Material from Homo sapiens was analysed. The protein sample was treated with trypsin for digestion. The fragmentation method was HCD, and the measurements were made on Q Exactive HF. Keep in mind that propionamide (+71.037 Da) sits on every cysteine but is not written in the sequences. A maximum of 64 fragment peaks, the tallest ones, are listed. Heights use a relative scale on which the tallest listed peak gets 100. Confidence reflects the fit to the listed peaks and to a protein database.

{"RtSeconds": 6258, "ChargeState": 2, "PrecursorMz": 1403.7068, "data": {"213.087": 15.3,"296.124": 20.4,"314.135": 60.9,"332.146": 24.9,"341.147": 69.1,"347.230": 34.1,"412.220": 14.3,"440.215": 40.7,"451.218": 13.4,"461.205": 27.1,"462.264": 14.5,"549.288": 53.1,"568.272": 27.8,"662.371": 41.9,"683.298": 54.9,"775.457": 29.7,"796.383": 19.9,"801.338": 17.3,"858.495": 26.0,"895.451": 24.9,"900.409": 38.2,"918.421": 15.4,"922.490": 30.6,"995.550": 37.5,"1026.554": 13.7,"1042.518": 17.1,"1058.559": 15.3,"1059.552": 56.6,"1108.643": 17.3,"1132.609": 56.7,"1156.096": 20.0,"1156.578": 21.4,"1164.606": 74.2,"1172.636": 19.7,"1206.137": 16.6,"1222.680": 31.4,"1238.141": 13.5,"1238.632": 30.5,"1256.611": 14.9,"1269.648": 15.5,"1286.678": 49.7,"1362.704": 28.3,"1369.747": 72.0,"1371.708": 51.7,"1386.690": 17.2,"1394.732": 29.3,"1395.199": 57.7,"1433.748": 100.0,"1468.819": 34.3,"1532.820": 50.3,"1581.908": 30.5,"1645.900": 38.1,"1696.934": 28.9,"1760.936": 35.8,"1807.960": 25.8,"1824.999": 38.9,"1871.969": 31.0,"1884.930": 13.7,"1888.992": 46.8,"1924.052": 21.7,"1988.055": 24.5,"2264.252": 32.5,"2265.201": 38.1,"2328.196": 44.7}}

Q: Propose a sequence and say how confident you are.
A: ETTFPDQVQDLVFNLHM[Oxidation]ILSDTVK
Probability correct: 0.99

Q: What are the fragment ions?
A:
* 1433.75 = y12+
* 1164.61 = y20++
* 1369.75 = y12-CH4SO+
* 341.15 = internal PDQ
* 314.14 = b3-H2O+
* 1395.20 = precursor-NH3++
* 1132.61 = y20-CH4SO++
* 1059.55 = y9+
* 683.30 = internal PDQVQD
* 549.29 = y5+
* 1371.71 = precursor-CH4SO++
* 1532.82 = y13+
* 1286.68 = y11+
* 1888.99 = y16+
* 2328.20 = y20+
* 662.37 = y6+
* 440.22 = internal PDQV
* 1825.00 = y16-CH4SO+
* 900.41 = b8-H2O+
* 1645.90 = y14+
* 995.55 = y9-CH4SO+
* 1760.94 = y15+
* 1468.82 = y13-CH4SO+
* 347.23 = y3+
* 1222.68 = y11-CH4SO+
* 1871.97 = y16-NH3+
* 922.49 = y8+
* 1581.91 = y14-CH4SO+
* 775.46 = y7+
* 1696.93 = y15-CH4SO+
* 568.27 = internal PDQVQ
* 461.21 = b4-H2O+
* 858.50 = y8-CH4SO+
* 332.15 = b3+
* 1988.06 = y17+
* 1924.05 = y17-CH4SO+
* 1156.10 = y20-NH3++
* 1172.64 = y10+
* 801.34 = b7-H2O+
* 1108.64 = y10-CH4SO+
* 1042.52 = y9-NH3+
* 1206.14 = y21-CH4SO++
* 1269.65 = y11-NH3+
* 918.42 = b8+
* 1058.56 = y18++
* 213.09 = b2-H2O+
* 1884.93 = b16+
* 1238.14 = y21++

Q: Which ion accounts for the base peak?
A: The peak at m/z 1433.748 belongs to y12+, i.e. the last 12 residues (FNLHMILSDTVK), charge 1+.